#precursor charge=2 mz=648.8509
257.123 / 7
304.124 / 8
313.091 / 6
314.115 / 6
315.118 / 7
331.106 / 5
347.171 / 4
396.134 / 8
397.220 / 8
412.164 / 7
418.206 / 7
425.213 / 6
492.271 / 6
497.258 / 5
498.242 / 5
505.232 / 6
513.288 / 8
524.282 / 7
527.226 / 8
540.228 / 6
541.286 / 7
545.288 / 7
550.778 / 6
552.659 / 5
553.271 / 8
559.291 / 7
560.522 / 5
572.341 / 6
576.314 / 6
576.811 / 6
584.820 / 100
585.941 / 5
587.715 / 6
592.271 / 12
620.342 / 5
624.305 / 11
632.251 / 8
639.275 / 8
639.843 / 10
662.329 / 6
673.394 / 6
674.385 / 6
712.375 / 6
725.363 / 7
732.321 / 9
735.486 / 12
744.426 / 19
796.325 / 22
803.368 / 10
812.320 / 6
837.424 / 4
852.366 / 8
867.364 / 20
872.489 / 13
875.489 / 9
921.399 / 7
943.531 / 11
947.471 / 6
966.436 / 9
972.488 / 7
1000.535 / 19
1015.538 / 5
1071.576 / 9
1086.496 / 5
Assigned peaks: y6 572.341, y7 673.394, y8 744.426, y9 872.489, y10 943.531, y11 1000.535, y12 1071.576, y13²⁺ 584.820, y14²⁺ 620.342, b6 425.213, b7 553.271, b8 624.305, b9 725.363, y11-NH3²⁺ 492.271, y13-NH3²⁺ 576.314, a6 397.220, prec-H2O²⁺ 639.843, int GAQ 257.123, y13-NH3²⁺ 13C 576.811
Likeliest peptide: GAPAGAQATLGSPAK (secure)
Molecular formula: C55H93N17O19 | Calculated mass: 1295.6834 Da | Explained intensity: 44% | Bonds covered: 9 of 14 | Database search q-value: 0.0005 | Neutral mass: 1295.687 Da | Order not fixed by the main ion series: L10-K15

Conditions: The biological material was derived from Sus scrofa domesticus. Sample details: strain: WSL (wild boar lung cell line); material: cells; genotype: overexpression of ASFV pI73R-GFP. The digestion used trypsin. Acquisition was done on timsTOF Pro.